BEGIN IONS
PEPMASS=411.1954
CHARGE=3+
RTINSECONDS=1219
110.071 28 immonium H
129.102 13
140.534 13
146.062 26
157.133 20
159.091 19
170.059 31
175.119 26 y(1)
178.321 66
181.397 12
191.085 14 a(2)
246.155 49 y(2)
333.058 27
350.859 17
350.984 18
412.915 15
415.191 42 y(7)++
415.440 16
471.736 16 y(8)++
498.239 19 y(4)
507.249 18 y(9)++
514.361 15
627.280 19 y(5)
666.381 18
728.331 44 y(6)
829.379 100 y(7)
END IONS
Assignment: MSAITTEHDAR (prob. 99%)
Molecular formula: C49H82N16O19S | Theoretical neutral mass: 1230.5663 Da | Precursor mass error: -1.6 ppm | Intensity explained: 54% | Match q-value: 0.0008 | Neutral mass: 1230.564 Da | Residues the ladder does not order: M1-S2, H8-D9

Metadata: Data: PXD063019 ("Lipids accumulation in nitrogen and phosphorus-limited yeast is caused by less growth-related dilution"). Organisms in this study: Yarrowia lipolytica and Rhodotorula toruloides. Sample details: strain: IFO0880; material: cells; method: label-free data-dependent acquisition, Orbitrap Fusion Lumos. The sample was digested using trypsin. Peptides were fragmented with HCD.